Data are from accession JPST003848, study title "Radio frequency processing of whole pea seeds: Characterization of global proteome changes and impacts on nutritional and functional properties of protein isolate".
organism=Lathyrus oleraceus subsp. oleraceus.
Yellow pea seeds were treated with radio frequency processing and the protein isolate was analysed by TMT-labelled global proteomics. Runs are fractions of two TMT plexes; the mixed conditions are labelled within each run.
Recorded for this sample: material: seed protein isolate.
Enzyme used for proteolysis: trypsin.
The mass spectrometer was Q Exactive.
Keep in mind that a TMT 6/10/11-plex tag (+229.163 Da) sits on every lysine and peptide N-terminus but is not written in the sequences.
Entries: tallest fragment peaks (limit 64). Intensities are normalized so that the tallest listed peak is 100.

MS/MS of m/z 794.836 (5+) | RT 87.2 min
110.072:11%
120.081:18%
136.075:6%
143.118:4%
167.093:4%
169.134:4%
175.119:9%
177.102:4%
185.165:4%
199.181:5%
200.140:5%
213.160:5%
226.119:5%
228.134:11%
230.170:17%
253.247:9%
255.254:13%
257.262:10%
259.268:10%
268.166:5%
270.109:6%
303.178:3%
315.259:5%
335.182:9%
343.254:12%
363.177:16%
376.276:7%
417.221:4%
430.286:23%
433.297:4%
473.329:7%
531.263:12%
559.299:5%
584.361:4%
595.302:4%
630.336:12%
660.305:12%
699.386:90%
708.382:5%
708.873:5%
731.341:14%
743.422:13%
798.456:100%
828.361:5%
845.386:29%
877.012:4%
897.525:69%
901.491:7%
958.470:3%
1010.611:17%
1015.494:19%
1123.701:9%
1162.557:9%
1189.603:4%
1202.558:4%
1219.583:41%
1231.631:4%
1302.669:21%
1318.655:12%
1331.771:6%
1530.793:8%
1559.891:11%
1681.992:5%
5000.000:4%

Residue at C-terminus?
R (arginine).

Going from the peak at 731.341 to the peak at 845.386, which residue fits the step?
Spacing 114.045 -> asparagine (N), residue mass 114.043.

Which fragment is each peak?
ion	m/z
imm(H)	110.072
imm(F)	120.081
y(1)	175.119
int VI-CO	185.165
int NL-CO	200.140
int VI	213.160
int PAG	226.119
int NL	228.134
whole tag	230.170
int PVA	268.166
int PGD	270.109
y(2)	303.178
a(1)	315.259
b(1)	343.254
int PAGH	363.177
y(3)	417.221
b(2)	430.286
y(4)	531.263
int PAGHPV	559.299
b(4)	584.361
y(5)	660.305
b(5)	699.386
y(6)	731.341
b(6)	798.456
y(7)-NH3	828.361
y(7)	845.386
b(16)²⁺	877.012
b(7)	897.525
y(8)	958.470
b(8)	1010.611
y(9)	1015.494
b(9)	1123.701
y(10)	1162.557
y(11)-NH3	1202.558
y(11)	1219.583
y(25)-H2O²⁺	1302.669
y(12)	1318.655
b(15)	1681.992

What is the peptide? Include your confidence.
LSPGDVVIIPAGHPVAISASSNLNLVGFGINAENNQR
Probability: 99%
Not ruled out: nothing close

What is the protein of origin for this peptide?
Cupin type-1 domain-containing protein (KIW84_065582, A0A9D5ACP5, Pisum sativum), residues 470 to 506.

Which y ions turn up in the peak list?
y1, y2, y3, y4, y5, y6, y7, y8, y9, y10, y11 and y12.

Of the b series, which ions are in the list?
b1, b2, b4, b5, b6, b7, b8, b9, b15 and b16.